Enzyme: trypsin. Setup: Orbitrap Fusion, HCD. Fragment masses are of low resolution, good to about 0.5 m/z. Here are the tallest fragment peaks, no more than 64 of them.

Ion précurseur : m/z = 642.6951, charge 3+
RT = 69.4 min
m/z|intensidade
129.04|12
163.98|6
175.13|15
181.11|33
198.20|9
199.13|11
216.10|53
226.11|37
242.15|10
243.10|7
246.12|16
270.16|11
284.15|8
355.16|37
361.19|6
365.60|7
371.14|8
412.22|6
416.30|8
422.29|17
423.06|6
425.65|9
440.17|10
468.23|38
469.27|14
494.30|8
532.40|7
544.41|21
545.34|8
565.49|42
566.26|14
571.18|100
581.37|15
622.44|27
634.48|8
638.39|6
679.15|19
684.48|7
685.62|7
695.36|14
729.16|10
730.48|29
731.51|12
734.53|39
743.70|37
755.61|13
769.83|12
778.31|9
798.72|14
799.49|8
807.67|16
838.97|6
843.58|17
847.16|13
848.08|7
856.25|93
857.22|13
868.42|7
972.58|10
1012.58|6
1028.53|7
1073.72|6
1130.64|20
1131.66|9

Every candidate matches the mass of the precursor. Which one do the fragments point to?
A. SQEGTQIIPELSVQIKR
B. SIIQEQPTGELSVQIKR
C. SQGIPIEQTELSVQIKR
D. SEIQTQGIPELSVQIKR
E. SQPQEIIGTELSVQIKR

E, i.e. SQPQEIIGTELSVQIKR.

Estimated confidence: secure, 99%
Fragment ions:
175.13 y1 +R
416.30 y3 +IK
544.41 y4 +Q
730.48 y6 +SV
843.58 y7 +L
422.29 y7++
972.58 y8 +E
1073.72 y9 +T
1130.64 y10 +G
622.44 y11++ +I
679.15 y12++ +I
743.70 y13++ +E
807.67 y14++ +Q
856.25 y15++ +P
571.18 y15+++
216.10 b2 +SQ
734.53 y13-H2O++
847.16 y15-H2O++
198.20 b2-H2O
199.13 b2-NH3
545.34 y4 isotope
731.51 y6 isotope
1131.66 y10 isotope